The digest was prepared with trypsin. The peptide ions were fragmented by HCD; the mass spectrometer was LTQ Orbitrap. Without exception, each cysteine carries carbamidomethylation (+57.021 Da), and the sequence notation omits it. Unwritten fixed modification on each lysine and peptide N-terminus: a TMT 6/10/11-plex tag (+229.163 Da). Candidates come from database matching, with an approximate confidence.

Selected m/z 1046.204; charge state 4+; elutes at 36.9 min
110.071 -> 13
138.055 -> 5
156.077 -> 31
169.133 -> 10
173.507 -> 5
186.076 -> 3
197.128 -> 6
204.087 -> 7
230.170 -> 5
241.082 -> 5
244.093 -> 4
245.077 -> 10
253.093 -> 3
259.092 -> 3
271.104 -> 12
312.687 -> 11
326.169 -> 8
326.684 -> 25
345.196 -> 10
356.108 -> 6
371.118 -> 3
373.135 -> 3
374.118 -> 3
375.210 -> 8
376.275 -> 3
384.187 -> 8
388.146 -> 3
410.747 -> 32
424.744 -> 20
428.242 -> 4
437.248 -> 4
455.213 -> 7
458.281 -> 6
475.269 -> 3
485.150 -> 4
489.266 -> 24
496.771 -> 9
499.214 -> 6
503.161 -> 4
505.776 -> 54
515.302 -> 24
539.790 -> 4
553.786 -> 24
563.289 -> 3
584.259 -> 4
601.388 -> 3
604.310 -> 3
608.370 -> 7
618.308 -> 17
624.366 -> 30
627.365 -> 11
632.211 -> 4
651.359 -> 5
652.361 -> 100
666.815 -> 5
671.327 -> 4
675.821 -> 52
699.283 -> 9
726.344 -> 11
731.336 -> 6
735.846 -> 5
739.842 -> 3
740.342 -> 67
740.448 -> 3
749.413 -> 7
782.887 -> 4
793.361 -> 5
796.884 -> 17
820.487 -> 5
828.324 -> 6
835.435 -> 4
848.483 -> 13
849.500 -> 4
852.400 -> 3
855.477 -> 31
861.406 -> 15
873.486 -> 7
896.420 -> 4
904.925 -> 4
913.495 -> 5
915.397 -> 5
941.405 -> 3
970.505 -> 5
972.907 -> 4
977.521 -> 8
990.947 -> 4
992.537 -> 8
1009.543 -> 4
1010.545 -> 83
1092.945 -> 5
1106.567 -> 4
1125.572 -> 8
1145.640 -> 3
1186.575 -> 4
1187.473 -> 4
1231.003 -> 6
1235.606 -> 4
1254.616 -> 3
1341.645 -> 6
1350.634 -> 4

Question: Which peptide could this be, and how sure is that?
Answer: DLGHPVEEEDELESGDQEDEDDESEDPGKDLDH
Reliability: 99%

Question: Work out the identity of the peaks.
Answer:
652.361 → b4
1010.545 → y7
740.342 → b11++
505.776 → y7++
675.821 → b10++
855.477 → internal PGKDLD
156.077 → y1
624.366 → a4
326.684 → b4++
489.266 → b7++
515.302 → b3
553.786 → b8++
424.744 → b6++
618.308 → b9++
796.884 → b12++
861.406 → b13++
110.071 → immonium H
848.483 → b6
271.104 → y2
627.365 → internal DPGK
245.077 → internal ED
169.133 → internal PV-CO
345.196 → b1
699.283 → internal PVEEED
496.771 → y7-H2O++
375.210 → b5++
992.537 → y7-H2O
1125.572 → y8
977.521 → b7
384.187 → y3
326.169 → internal PVE
749.413 → b5
455.213 → internal PVEE
197.128 → internal PV
499.214 → y4
458.281 → b2
731.336 → b11-H2O++
1341.645 → y10
356.108 → internal EED-H2O
1231.003 → y20++
1092.945 → y17-NH3++
241.082 → internal EE-H2O
793.361 → y12++
230.170 → cleaved tag
913.495 → y6
820.487 → a6
666.815 → b10-H2O++
915.397 → y14++
735.846 → y11++
972.907 → y15++
503.161 → internal EEED
1350.634 → b10
671.327 → y10++
1187.473 → y19++
244.093 → internal DQ
904.925 → b14++
990.947 → b16++
1106.567 → b8
584.259 → internal PVEEE
1235.606 → b9
374.118 → internal EED
852.400 → b13-H2O++
388.146 → internal SGDQ
1254.616 → y9
563.289 → y8++
740.448 → internal PGKDL
253.093 → y2-H2O
373.135 → internal DQE
259.092 → internal EE